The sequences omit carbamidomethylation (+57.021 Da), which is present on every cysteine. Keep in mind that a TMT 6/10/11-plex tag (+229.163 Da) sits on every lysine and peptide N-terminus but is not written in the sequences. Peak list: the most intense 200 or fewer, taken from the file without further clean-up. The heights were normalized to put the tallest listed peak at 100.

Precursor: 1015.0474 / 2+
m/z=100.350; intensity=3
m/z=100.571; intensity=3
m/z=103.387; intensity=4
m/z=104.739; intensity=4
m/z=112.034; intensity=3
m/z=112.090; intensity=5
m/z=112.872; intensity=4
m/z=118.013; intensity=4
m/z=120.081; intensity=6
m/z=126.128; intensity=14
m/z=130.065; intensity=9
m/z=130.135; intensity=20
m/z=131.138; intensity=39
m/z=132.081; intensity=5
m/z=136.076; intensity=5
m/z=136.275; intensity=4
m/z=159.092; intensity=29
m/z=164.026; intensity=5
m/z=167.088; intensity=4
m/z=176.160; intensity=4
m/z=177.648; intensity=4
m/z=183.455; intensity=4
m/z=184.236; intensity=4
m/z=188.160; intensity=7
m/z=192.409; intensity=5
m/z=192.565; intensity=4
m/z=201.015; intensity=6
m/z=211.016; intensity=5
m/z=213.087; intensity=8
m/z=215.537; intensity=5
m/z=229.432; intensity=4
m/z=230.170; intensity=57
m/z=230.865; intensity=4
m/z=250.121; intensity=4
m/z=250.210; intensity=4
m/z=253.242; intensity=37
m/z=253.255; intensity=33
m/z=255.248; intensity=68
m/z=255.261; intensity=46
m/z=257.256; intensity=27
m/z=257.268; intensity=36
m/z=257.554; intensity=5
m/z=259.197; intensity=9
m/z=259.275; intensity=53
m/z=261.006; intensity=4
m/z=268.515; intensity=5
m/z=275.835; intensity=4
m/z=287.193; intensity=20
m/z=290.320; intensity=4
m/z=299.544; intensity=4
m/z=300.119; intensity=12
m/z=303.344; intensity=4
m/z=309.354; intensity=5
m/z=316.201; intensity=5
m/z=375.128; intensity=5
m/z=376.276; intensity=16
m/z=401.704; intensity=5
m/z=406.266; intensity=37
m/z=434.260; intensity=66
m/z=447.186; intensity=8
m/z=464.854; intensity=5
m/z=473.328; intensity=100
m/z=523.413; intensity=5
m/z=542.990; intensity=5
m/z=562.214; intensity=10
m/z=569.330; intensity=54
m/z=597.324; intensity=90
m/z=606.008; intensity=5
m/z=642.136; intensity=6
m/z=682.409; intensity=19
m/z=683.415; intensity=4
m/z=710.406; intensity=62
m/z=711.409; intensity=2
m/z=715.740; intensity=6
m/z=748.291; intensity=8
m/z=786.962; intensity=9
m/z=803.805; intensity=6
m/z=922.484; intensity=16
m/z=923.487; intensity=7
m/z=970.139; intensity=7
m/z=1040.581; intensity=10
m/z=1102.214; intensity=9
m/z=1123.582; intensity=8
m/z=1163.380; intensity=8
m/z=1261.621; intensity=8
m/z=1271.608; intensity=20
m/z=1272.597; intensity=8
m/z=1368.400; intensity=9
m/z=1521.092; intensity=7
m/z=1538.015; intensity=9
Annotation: 376.276 (y1); 473.328 (y2); 287.193 (b1); 434.260 (b2); 597.324 (b3); 710.406 (b4); 922.484 (b6); 1271.608 (b9); 259.197 (a1); 406.266 (a2); 569.330 (a3); 682.409 (a4); 213.087 (int(PD)); 300.119 (int(PDS)); 447.186 (int(PDSF)); 562.214 (int(PDSFD)); 748.291 (int(PDSFDW)); 120.081 (imm F); 136.076 (imm Y); 159.092 (imm W); 230.170 (intact tag); 126.128 (reporter); 130.135 (reporter); 131.138 (reporter); 683.415 (a4 13C); 711.409 (b4 13C); 923.487 (b6 13C)
Possible sequences: {"GFYLPDSFDWVPK": 0.99}
Mods: only the fixed ones | Mass error: +2.0 ppm | Share of listed intensity explained: 55% | Bonds covered: 8 of 12 | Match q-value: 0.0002 | Protein: Cathepsin F (MGAL_10B018300, A0A8B6FYR5) | Residues: 117-129 | Species: Mytilus galloprovincialis | Observed mass: 2028.080 Da | Residues whose order the peaks leave open: P5-D6, S7-D9, W10-V11

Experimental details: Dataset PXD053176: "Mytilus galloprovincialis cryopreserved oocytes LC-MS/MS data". In terms of species, the sample is from Mytilus galloprovincialis. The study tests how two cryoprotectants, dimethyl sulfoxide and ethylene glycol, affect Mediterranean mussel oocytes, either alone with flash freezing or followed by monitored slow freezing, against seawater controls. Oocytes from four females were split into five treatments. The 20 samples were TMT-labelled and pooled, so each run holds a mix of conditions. The sample: material: oocytes; multiplexed conditions: seawater control, DMSO 1.5 M, ethylene glycol 1.5 M, each cryoprotectant with flash freezing or monitored slow freezing; fraction: 7. Cleavage enzyme: trypsin. For these measurements the instrument was LTQ Orbitrap Elite.